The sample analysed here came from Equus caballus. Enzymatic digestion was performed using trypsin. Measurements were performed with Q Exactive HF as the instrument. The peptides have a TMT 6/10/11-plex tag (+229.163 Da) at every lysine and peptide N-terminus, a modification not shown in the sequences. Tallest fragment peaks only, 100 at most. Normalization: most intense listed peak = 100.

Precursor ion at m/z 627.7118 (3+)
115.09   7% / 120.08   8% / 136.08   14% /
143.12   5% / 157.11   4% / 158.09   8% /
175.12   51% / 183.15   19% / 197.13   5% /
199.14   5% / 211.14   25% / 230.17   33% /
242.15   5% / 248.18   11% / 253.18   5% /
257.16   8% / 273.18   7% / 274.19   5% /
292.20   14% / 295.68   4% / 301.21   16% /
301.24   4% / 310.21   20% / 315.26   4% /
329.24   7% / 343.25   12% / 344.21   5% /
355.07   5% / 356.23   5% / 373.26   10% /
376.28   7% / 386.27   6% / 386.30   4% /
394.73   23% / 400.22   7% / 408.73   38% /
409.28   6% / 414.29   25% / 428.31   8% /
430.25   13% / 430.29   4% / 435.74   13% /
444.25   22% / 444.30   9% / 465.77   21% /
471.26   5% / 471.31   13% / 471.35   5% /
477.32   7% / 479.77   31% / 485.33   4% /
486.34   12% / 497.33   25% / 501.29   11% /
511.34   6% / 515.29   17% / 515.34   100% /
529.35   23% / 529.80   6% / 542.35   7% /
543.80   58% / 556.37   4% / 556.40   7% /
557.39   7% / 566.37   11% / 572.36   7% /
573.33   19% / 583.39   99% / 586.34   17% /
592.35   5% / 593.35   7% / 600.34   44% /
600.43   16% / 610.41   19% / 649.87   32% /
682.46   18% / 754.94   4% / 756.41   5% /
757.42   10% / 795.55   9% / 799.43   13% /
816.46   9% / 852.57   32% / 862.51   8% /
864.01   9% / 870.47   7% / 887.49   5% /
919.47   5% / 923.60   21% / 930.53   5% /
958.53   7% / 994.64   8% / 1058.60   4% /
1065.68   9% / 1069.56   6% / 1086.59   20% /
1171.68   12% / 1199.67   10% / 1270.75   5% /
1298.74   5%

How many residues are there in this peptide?
It has 16 residues.

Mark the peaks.
120.08 immonium F; 157.11 y1-H2O; 158.09 y1-NH3; 175.12 y1; 183.15 int PL-CO; 197.13 int VP; 199.14 int VV; 211.14 int PL; 230.17 whole tag; 242.15 int AGL; 257.16 y2-NH3; 274.19 y2; 292.20 y5(2+); 295.68 b3(2+); 310.21 int LVP; 344.21 b4(2+); 356.23 y3-NH3; 373.26 y3; 386.27 b1; 400.22 b5-NH3(2+); 408.73 b5(2+); 409.28 int VPLV; 435.74 b6-NH3(2+); 444.25 b6(2+); 471.26 b7-NH3(2+); 479.77 b7(2+); 486.34 y4; 515.29 b8(2+); 543.80 b9(2+); 566.37 y5-NH3; 573.33 b3-NH3; 583.39 y5; 600.34 b10(2+); 649.87 b11(2+); 682.46 y6; 754.94 b13(2+); 795.55 y7; 799.43 b5-NH3; 816.46 b5; 852.57 y8; 870.47 b6-NH3; 887.49 b6; 923.60 y9; 930.53 a7; 958.53 b7; 994.64 y10; 1058.60 a9; 1065.68 y11; 1069.56 b9-NH3; 1086.59 b9; 1171.68 a10; 1199.67 b10; 1270.75 a11; 1298.74 b11

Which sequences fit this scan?
  RFGPEAAAGLVPLVVR | high